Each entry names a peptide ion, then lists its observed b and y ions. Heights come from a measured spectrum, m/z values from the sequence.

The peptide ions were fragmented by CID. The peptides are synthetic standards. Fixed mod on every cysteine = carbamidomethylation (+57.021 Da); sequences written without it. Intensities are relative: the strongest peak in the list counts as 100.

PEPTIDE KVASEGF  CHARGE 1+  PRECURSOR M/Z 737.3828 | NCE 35
[223.1077]=3 (y(2))
[228.1707]=2 (b(2))
[299.2078]=21 (b(3))
[352.1503]=8 (y(3))
[386.2398]=19 (b(4))
[439.1823]=8 (y(4))
[510.2195]=34 (y(5))
[515.2824]=100 (b(5))
[572.3038]=50 (b(6))
[609.2878]=21 (y(6))

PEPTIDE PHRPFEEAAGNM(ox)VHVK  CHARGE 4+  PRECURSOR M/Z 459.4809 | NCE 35
[147.1128]=5 (y(1))
[196.1137]=2 (b(3)²⁺)
[235.1190]=3 (b(2))
[244.6400]=3 (b(4)²⁺)
[246.1812]=9 (y(2))
[255.4661]=7 (b(6)³⁺)
[315.1756]=5 (y(5)²⁺)
[318.1743]=5 (b(5)²⁺)
[322.1594]=3 (b(8)³⁺)
[345.8384]=2 (b(9)³⁺)
[364.8456]=3 (b(10)³⁺)
[372.1971]=8 (y(6)²⁺)
[382.6956]=3 (b(6)²⁺)
[383.2401]=13 (y(3))
[391.2201]=36 (b(3))
[400.7078]=15 (y(7)²⁺)
[402.8599]=4 (b(11)³⁺)
[436.2263]=7 (y(8)²⁺)
[447.2169]=19 (b(7)²⁺)
[449.8836]=35 (y(12)³⁺)
[451.8717]=17 (b(12)³⁺)
[471.7449]=3 (y(9)²⁺)
[482.3085]=100 (y(4))
[488.2728]=1 (b(4))
[518.2540]=15 (b(9)²⁺)
[530.5807]=11 (b(14)³⁺)
[534.2682]=3 (y(14)³⁺)
[536.2662]=4 (y(10)²⁺)
[546.7647]=9 (b(10)²⁺)
[563.6036]=11 (b(15)³⁺)
[579.9545]=3 (y(15)³⁺)
[600.7875]=7 (y(11)²⁺)
[603.7861]=10 (b(11)²⁺)
[629.3439]=6 (y(5))
[635.3412]=2 (b(5))
[674.3217]=6 (y(12)²⁺)
[677.3038]=6 (b(12)²⁺)
[722.8481]=3 (y(13)²⁺)
[726.8381]=3 (b(13)²⁺)
[743.3868]=4 (y(6))
[764.3839]=2 (b(6))
[800.4083]=5 (y(7))

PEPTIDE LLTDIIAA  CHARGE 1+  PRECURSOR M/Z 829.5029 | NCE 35
[328.2231]=2 (b(3))
[387.2602]=1 (y(4))
[443.2500]=10 (b(4))
[502.2871]=18 (y(5))
[556.3341]=40 (b(5))
[603.3348]=2 (y(6))
[669.4182]=70 (b(6))
[716.4189]=11 (y(7))
[740.4553]=100 (b(7))

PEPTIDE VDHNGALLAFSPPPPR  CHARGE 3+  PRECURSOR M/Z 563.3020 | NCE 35
[175.1190]=5 (y(1))
[185.1159]=3 (y(3)²⁺)
[215.1026]=1 (b(2))
[233.6059]=11 (b(4)²⁺)
[272.1717]=4 (y(2))
[282.1686]=100 (y(5)²⁺)
[325.6847]=30 (y(6)²⁺)
[352.1616]=15 (b(3))
[354.1772]=1 (b(7)²⁺)
[369.2245]=34 (y(3))
[399.2189]=19 (y(7)²⁺)
[410.7192]=6 (b(8)²⁺)
[434.7374]=7 (y(8)²⁺)
[446.2378]=22 (b(9)²⁺)
[466.2045]=61 (b(4))
[491.2794]=8 (y(9)²⁺)
[519.7720]=60 (b(10)²⁺)
[523.2260]=3 (b(5))
[547.8215]=11 (y(10)²⁺)
[583.3400]=2 (y(11)²⁺)
[594.2631]=4 (b(6))
[611.8508]=11 (y(12)²⁺)
[650.3621]=45 (y(6))
[660.3408]=8 (b(13)²⁺)
[668.8723]=1 (y(13)²⁺)
[707.3471]=11 (b(7))
[708.8671]=8 (b(14)²⁺)
[737.4017]=12 (y(14)²⁺)
[757.3936]=5 (b(15)²⁺)
[794.9152]=7 (y(15)²⁺)
[797.4304]=20 (y(7))
[820.4312]=11 (b(8))
[868.4676]=4 (y(8))
[891.4683]=20 (b(9))
[1038.5367]=19 (b(10))
[1125.5687]=35 (b(11))

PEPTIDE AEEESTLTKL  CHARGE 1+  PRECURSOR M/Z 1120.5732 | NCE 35
[330.1296]=12 (b(3))
[361.2445]=18 (y(3))
[459.1722]=43 (b(4))
[474.3286]=32 (y(4))
[546.2042]=12 (b(5))
[575.3763]=43 (y(5))
[647.2519]=32 (b(6))
[662.4083]=59 (y(6))
[760.3359]=57 (b(7))
[791.4509]=51 (y(7))
[861.3836]=90 (b(8))
[920.4935]=100 (y(8))
[989.4786]=38 (b(9))
[1049.5361]=6 (y(9))